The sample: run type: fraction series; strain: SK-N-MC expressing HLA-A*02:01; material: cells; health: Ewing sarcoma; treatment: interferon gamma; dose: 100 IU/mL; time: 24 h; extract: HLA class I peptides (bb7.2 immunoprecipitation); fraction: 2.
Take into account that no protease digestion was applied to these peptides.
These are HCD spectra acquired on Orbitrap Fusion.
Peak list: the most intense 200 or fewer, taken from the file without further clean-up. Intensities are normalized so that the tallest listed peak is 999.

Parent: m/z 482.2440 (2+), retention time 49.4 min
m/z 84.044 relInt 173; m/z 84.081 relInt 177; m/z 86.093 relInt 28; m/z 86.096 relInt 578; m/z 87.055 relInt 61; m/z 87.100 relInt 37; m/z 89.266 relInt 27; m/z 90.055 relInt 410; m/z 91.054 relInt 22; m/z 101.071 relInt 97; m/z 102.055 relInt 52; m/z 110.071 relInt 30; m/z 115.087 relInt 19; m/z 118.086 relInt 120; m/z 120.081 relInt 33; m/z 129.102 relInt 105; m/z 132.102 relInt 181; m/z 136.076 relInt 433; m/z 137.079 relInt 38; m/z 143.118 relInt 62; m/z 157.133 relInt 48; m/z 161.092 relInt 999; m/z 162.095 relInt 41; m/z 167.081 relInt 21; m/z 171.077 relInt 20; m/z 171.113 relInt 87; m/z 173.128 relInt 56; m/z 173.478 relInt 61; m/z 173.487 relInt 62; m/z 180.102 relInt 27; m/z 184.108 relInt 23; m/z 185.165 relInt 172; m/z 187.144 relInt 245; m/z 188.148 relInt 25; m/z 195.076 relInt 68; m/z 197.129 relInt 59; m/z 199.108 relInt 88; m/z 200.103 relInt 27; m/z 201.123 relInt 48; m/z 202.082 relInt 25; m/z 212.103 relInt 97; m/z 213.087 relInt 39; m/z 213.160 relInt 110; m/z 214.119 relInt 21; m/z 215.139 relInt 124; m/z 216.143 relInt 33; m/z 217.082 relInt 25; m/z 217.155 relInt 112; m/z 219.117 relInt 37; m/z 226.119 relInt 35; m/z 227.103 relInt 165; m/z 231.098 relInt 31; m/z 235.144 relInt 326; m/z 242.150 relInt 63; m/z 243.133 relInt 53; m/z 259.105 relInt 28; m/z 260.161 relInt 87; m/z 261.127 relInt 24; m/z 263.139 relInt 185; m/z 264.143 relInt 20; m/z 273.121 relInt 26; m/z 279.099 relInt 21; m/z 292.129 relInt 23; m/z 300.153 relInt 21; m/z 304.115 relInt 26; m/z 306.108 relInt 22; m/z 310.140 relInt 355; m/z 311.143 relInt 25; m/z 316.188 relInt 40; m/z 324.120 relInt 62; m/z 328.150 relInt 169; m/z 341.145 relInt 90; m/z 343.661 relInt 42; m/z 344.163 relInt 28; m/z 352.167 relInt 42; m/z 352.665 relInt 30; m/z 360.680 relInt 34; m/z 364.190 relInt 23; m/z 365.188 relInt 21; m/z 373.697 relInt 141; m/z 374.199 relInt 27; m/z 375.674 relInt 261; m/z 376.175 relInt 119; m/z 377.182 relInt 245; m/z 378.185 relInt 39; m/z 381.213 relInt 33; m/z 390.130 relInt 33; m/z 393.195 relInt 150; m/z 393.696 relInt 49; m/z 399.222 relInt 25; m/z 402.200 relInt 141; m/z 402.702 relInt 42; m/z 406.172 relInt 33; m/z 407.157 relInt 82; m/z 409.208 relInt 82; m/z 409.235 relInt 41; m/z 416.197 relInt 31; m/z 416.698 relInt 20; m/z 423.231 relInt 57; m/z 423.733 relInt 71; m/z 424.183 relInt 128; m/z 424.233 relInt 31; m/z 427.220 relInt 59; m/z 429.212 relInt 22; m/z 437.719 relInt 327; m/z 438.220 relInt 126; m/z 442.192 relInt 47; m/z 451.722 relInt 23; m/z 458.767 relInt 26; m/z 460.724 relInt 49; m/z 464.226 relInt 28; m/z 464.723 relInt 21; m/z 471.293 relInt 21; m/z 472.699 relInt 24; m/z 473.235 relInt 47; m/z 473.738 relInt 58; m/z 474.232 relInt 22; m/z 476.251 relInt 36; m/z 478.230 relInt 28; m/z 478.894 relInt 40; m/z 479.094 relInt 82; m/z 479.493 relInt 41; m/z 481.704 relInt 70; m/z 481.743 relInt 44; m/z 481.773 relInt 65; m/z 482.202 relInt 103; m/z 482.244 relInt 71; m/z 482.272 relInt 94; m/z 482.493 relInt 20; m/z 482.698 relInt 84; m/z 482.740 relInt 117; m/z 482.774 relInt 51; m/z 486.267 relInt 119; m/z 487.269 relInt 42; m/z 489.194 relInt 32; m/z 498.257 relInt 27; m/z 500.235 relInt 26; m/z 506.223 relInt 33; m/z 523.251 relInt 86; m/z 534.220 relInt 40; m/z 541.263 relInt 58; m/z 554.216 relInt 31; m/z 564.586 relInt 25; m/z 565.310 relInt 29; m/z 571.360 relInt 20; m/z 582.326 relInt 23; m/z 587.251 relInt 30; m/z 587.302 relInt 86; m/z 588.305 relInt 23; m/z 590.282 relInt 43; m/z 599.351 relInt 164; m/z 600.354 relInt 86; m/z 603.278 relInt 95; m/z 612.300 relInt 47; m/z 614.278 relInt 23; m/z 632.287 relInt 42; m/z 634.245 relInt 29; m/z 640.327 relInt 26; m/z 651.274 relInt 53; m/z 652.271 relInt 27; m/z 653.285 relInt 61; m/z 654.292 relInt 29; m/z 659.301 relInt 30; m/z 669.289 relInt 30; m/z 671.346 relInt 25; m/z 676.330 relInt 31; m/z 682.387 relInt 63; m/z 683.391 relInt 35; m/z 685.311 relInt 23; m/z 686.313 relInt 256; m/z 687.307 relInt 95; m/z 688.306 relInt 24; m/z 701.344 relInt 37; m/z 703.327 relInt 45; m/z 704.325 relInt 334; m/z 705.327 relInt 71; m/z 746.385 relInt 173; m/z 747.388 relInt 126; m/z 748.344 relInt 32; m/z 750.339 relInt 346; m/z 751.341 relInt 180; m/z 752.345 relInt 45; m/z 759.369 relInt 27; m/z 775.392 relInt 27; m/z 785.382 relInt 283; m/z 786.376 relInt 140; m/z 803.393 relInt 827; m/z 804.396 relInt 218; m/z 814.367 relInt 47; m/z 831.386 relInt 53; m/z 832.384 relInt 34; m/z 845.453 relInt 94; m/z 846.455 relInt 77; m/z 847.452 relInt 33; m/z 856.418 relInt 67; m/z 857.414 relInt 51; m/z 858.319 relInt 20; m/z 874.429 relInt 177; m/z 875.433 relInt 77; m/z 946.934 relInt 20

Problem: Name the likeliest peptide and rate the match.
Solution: YVNPETVAA
Confidence: firm, 99%
Also possible: n/a

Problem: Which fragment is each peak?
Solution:
imm(E-H2O) 84.044
imm(N) 87.055
y1 90.055
imm(E) 102.055
imm(Y) 136.076
imm(Y) M+1 137.079
y2 161.092
y2 M+1 162.095
a2 235.144
y3-H2O 242.150
y3 260.161
b2 263.139
b2 M+1 264.143
internal PET-H2O 310.140
internal PET-H2O M+1 311.143
internal PET 328.150
internal NPE 341.145
b3 377.182
b3 M+1 378.185
internal PETV 427.220
internal NPET 442.192
parent-H2O++ 473.235
b4 474.232
parent++ 482.244
internal PETVA 498.257
y6 587.302
y6 M+1 588.305
b5 603.278
a6 676.330
b6-H2O 686.313
y7 701.344
b6 704.325
b6 M+1 705.327
b7-H2O 785.382
b7 803.393
b7 M+1 804.396
b8-H2O 856.418
b8-H2O M+1 857.414
b8 874.429
b8 M+1 875.433
Probably co-isolated: TLTDSNAQL, 2+, precursor 481.74. Ions: y1 132.102, b2 215.139, b3 316.188, b6 632.287, b7 703.327, y7 748.344, b8 831.386